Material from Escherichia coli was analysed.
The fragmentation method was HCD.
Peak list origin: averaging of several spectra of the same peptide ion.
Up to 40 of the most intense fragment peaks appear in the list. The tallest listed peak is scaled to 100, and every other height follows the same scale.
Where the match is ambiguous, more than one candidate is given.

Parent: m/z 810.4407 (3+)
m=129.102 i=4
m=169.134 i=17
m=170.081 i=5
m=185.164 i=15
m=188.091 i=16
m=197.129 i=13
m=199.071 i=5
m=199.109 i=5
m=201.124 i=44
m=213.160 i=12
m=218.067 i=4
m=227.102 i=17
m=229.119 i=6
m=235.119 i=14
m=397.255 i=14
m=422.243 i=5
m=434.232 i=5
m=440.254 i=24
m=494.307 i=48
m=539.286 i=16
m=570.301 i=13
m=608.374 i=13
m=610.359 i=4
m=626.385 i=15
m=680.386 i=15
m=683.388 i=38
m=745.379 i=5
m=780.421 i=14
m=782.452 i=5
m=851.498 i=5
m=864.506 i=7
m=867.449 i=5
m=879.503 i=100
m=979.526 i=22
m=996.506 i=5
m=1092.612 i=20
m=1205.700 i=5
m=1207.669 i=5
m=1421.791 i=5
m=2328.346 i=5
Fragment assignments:
mz,ion
397.255,y3 +HLK
494.307,y4 +P
680.386,y5 +W
864.506,y7 +AI
979.526,y8 +D
1092.612,y9 +L
1205.700,y10 +I
229.119,b2 +DI
129.102,y1-H2O
201.124,a2
539.286,internal-PELAQ
Best match: DIPELAQLQSEILDAIWPHLK
Estimated probability: 0.90
Theoretical neutral mass: 2428.3002 Da; From protein: Ribosomal RNA small subunit methyltransferase B (rsmB, P36929); Protein positions: 345-365; Species: Escherichia coli